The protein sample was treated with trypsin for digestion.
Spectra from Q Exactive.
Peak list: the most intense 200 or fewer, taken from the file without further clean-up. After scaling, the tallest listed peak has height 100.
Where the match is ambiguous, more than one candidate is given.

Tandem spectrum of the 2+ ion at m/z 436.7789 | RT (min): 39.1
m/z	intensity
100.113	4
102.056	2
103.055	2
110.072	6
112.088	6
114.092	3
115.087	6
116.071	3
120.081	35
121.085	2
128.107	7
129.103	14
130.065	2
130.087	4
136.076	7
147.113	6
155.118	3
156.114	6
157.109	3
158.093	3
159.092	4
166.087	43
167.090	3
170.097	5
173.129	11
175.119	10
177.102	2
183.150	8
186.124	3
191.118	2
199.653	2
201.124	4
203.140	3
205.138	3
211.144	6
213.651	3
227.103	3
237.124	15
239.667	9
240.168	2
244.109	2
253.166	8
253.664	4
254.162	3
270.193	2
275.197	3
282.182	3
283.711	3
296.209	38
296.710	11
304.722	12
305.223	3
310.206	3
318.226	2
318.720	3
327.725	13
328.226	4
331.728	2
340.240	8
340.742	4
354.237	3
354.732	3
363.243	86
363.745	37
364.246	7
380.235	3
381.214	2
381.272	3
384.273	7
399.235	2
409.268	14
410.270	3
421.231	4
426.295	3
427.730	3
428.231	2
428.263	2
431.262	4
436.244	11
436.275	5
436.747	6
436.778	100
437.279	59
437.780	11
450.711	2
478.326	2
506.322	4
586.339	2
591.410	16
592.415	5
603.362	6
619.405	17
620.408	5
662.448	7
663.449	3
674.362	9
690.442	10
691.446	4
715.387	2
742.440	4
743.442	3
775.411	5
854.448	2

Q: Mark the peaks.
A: y1+ +F 166.087 | y2+ +A 237.124 | y5+ +RPI 603.362 | y6++ +R 380.235 | b2+ +LR 270.193 | b3+ +R 426.295 | b5++ +PI 318.720 | b6++ +A 354.237 | y5-NH3+ 586.339 | y6-NH3+ 742.440 | b2-NH3+ 253.166 | b3-NH3+ 409.268 | b4-NH3+ 506.322 | b4-NH3++ 253.664 | b5-NH3+ 619.405 | b5-NH3++ 310.206 | b6-NH3+ 690.442 | prec-NH3++ 428.263 | prec++ 436.778 | int. PIA 282.182 | immonium R-NH3 112.088 | immonium F 120.081 | immonium F 13C 121.085 | y1+ 13C 167.090 | b3-NH3+ 13C 410.270 | prec++ 13C 437.279 | prec++ 13C2 437.780 | b5-NH3+ 13C 620.408 | b6-NH3+ 13C 691.446 | y6-NH3+ 13C 743.442

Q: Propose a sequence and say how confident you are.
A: LRRPIAF (confidence 0.95)

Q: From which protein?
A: Prothrombin (F2, F7BFJ1), residues 468 to 474.

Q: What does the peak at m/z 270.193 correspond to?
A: The ion b2+ gives the peak at m/z 270.193; it corresponds to the first 2 residues (LR), charge 1+.